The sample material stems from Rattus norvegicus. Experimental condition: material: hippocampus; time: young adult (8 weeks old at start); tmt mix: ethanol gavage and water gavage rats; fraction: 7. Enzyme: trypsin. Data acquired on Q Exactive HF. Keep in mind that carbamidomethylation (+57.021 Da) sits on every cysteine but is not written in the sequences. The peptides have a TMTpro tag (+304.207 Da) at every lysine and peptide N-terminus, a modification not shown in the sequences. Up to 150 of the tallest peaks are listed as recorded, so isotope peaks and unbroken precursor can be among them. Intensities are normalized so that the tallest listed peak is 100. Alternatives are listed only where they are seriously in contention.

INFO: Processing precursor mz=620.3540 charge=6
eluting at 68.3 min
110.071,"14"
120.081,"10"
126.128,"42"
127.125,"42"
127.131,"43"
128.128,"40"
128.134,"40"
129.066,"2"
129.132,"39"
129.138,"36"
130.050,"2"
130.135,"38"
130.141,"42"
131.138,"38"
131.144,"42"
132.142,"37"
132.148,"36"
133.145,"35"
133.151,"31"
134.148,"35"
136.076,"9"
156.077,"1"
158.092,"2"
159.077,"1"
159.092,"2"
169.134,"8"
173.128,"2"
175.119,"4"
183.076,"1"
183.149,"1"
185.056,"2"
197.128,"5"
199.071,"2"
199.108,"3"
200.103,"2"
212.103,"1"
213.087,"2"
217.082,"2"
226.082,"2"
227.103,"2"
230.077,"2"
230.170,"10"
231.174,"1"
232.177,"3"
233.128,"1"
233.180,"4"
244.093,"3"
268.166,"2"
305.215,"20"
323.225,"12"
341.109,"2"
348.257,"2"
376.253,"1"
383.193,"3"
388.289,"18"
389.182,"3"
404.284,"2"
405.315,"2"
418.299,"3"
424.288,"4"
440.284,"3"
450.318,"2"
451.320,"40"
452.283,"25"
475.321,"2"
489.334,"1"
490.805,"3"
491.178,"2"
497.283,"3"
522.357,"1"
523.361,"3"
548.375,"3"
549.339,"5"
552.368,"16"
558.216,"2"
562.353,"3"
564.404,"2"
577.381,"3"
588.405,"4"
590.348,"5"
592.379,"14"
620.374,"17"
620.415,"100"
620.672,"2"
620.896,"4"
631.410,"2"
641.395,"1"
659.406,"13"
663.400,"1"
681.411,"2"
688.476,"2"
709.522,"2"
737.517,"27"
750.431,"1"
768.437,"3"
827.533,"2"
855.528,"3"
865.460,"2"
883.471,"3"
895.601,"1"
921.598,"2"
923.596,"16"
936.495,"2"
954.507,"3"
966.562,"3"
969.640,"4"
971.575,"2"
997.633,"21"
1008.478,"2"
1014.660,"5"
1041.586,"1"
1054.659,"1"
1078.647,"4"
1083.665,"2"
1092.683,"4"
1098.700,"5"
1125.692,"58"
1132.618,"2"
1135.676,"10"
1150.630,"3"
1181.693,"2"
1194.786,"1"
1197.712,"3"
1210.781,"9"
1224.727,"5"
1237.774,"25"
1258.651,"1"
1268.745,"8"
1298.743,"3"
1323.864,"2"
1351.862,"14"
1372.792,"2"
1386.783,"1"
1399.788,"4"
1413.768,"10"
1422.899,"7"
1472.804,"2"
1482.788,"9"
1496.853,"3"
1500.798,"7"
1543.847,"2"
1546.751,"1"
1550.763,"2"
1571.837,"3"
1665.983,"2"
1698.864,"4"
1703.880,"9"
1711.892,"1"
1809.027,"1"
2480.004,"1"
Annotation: 1125.692 -> b4 | 127.131 -> reporter | 126.128 -> reporter | 131.144 -> reporter | 127.125 -> reporter | 130.141 -> reporter | 128.134 -> reporter | 451.320 -> y1 | 128.128 -> reporter | 129.132 -> reporter | 131.138 -> reporter | 130.135 -> reporter | 132.142 -> reporter | 132.148 -> reporter | 129.138 -> reporter | 133.145 -> reporter | 134.148 -> reporter | 133.151 -> reporter | 737.517 -> b1 | 997.633 -> b3 | 305.215 -> intact tag | 552.368 -> y2 | 1351.862 -> b6 | 659.406 -> int. PEK | 136.076 -> immonium Y | 1422.899 -> b7 | 969.640 -> a3 | 490.805 -> b3-NH3^2+ | 1150.630 -> y8 | 383.193 -> int. PVAD | 389.182 -> int. PYQ | 883.471 -> y5 | 954.507 -> y6 | 855.528 -> int. PEKPV | 768.437 -> y4 | 1323.864 -> a6 | 681.411 -> y3 | 709.522 -> a1 | 1132.618 -> y8-H2O | 268.166 -> int. PVA | 865.460 -> y5-H2O | 936.495 -> y6-H2O | 1665.983 -> b9 | 1809.027 -> y11 | 641.395 -> int. PEK-H2O | 663.400 -> y3-H2O | 750.431 -> y4-H2O
Suggested sequence: KPYQLIAQDNEPEKPVADSETK, 99%
Mods: only the fixed ones | Calculated mass: 3716.0779 Da | Precursor error: +0.7 ppm | Intensity explained: 63% | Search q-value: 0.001 | From protein: Excitatory amino acid transporter 1 (Slc1a3, P24942) | Precursor neutral mass: 3716.080 Da | Order not fixed by the main ion series: P2-Y3, Q8-D9, N10-E11, P12-K14, P15-V16